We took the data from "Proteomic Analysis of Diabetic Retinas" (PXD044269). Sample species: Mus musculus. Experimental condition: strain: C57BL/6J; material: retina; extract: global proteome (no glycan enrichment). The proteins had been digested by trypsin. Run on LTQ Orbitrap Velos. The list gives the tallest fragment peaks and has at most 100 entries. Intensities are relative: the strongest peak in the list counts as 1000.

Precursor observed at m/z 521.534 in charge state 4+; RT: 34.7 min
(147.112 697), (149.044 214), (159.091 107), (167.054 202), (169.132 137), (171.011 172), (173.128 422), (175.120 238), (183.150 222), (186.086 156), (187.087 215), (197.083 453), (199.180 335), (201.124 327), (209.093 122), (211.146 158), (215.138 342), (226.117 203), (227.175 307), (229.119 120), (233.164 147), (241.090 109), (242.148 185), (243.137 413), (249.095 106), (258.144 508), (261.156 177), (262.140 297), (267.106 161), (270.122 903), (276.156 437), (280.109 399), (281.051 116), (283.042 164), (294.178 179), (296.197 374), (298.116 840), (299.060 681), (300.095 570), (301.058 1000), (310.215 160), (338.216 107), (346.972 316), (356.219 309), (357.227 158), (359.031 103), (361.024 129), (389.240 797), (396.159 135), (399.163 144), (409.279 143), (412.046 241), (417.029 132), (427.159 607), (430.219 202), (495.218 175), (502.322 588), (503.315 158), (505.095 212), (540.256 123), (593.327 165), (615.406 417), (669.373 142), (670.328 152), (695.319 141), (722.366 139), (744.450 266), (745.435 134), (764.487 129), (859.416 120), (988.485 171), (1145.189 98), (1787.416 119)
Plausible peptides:
#1 NKLQGQLLSIEHEVEAFK (prob. 0.90)
Molecular formula: C93H151N25O29
From protein: Dynamin-3 (Dnm3, Q8BZ98)
Observed mass: 2082.107 Da
Assigned peaks: 147.112 [y1]; 226.117 [b2-NH3]; 294.178 [y2]; 338.216 [b3-H2O]; 430.219 [y7++]; 593.327 [y5]; 669.373 [b6]; 722.366 [y6]; 859.416 [y7]; 988.485 [y8]